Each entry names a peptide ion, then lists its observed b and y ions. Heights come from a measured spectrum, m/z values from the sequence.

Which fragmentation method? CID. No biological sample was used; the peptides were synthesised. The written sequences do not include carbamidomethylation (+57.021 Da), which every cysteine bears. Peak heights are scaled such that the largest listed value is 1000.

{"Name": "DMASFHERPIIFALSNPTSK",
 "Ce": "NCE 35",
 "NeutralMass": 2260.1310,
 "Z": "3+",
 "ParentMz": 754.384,
 "mz": [234.1448, 247.0747, 317.1638, 318.1118, 345.1392, 373.7058, 405.1439, 409.2243, 432.2453, 482.7585, 487.7111, 536.2375, 546.2882, 552.2123, 592.7795, 595.8426, 633.3203, 644.3690, 649.3215, 689.2712, 722.4196, 746.4043, 758.3743, 786.9409, 814.9163, 817.4414, 818.3138, 855.4703, 858.4323, 915.4538, 929.0045, 963.9802, 964.5098, 972.5205, 974.4149, 1008.0391, 1014.5040, 1058.0200, 1077.5939, 1184.5518, 1190.6780, 1287.7307, 1297.6357, 1444.7042],
 "ab": [45, 79, 22, 45, 22, 22, 56, 34, 191, 56, 169, 79, 247, 34, 573, 34, 517, 79, 697, 214, 742, 360, 101, 551, 382, 461, 202, 1000, 191, 214, 540, 79, 674, 843, 225, 865, 753, 90, 157, 22, 22, 101, 90, 11],
 "ion": ["y2", "b2", "y6^2", "b3", "b6^2", "y7^2", "b4", "y8^2", "y4", "y9^2", "b8^2", "b9^2", "y5", "b5", "b10^2", "y11^2", "y6", "y12^2", "b11^2", "b6", "y13^2", "y7", "b13^2", "y14^2", "b14^2", "y8", "b7", "y15^2", "b15^2", "b16^2", "y16^2", "b17^2", "y9", "y17^2", "b8", "y18^2", "b18^2", "b19^2", "y10", "b10", "y11", "y12", "b11", "b12"]}

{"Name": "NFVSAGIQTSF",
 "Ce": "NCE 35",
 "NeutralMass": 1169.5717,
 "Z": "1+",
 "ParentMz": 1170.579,
 "mz": [361.1870, 448.2191, 482.2245, 519.2562, 576.2776, 595.3086, 652.3301, 689.3617, 723.3672, 810.3992, 817.4203, 909.4677, 918.4680, 1005.5000, 1056.5360],
 "ab": [40, 40, 170, 20, 190, 50, 140, 810, 420, 1000, 470, 400, 830, 730, 80],
 "ion": ["b3", "b4", "y4", "b5", "b6", "y5", "y6", "b7", "y7", "y8", "b8", "y9", "b9", "b10", "y10"]}

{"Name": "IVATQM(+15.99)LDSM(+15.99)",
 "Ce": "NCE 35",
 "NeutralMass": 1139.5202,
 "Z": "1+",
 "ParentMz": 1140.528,
 "mz": [513.3031, 628.2317, 660.3385, 756.2903, 773.4226, 857.3380, 888.4495, 928.3751, 975.4816, 1027.4435],
 "ab": [30, 210, 150, 140, 210, 370, 580, 500, 410, 1000],
 "ion": ["b5", "y5", "b6", "y6", "b7", "y7", "b8", "y8", "b9", "y9"]}

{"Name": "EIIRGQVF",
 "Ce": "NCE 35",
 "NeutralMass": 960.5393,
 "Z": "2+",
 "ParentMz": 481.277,
 "mz": [166.0863, 243.1339, 265.1547, 285.1739, 303.6715, 349.2032, 356.2180, 360.2136, 393.2133, 398.7374, 416.7556, 450.2347, 512.3191, 569.3406, 606.3358, 697.3992, 719.4199, 796.4676, 832.5040],
 "ab": [1000, 86, 486, 43, 14, 29, 71, 29, 29, 543, 29, 143, 71, 14, 186, 200, 314, 600, 14],
 "ion": ["y1", "b2", "y2", "b5^2", "y5^2", "b6^2", "b3", "y6^2", "y3", "b7^2", "y7^2", "y4", "b4", "b5", "y5", "b6", "y6", "b7", "y7"]}

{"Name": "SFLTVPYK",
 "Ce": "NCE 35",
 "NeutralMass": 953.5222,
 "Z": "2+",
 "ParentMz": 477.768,
 "mz": [235.1077, 348.1918, 360.7182, 407.2289, 434.2524, 449.2395, 506.2973, 548.3079, 607.3450, 720.4291],
 "ab": [400, 150, 40, 120, 20, 90, 90, 40, 350, 1000],
 "ion": ["b2", "b3", "y6^2", "y3", "y7^2", "b4", "y4", "b5", "y5", "y6"]}

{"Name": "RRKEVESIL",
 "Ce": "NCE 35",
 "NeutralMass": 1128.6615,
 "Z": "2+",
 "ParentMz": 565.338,
 "mz": [245.1860, 285.6772, 313.2095, 335.2114, 399.7327, 409.2369, 441.3045, 443.2487, 461.2606, 487.2875, 499.7907, 669.4155, 817.4666, 973.5677],
 "ab": [29, 87, 72, 43, 710, 29, 159, 188, 29, 29, 1000, 14, 72, 14],
 "ion": ["y2", "b4^2", "b2", "b5^2", "b6^2", "y7^2", "b3", "b7^2", "y4", "y8^2", "b8^2", "b5", "y7", "y8"]}

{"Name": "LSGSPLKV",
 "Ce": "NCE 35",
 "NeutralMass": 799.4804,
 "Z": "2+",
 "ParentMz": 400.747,
 "mz": [118.0863, 201.1234, 246.1812, 272.1787, 300.6894, 342.2080, 345.1768, 456.3181, 543.3501, 555.3137, 600.3715, 683.4086, 687.4036],
 "ab": [28, 423, 99, 28, 28, 85, 183, 338, 56, 127, 1000, 225, 324],
 "ion": ["y1", "b2", "y2", "y5^2", "y6^2", "b7^2", "b4", "y4", "y5", "b6", "y6", "b7", "y7"]}

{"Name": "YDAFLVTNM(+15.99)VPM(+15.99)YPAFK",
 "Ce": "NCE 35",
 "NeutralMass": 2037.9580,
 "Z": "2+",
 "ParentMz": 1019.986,
 "mz": [350.1347, 462.2711, 497.2031, 610.2871, 625.3344, 709.3555, 715.3464, 772.3698, 810.4033, 845.4226, 869.4226, 924.4462, 968.4910, 1071.4816, 1115.5264, 1170.5499, 1229.5693, 1267.6028, 1330.6171, 1414.6382, 1429.6854, 1542.7695, 1577.7014, 1745.7914, 1892.8597],
 "ab": [10, 160, 10, 40, 40, 80, 10, 30, 20, 40, 1000, 30, 150, 100, 60, 390, 130, 20, 390, 20, 160, 50, 150, 20, 20],
 "ion": ["b3", "y4", "b4", "b5", "y5", "b6", "y12^2", "y6", "b7", "y14^2", "y7", "b8", "y8", "b9", "y9", "b10", "y10", "b11", "y11", "b12", "y12", "y13", "b13", "b15", "b16"]}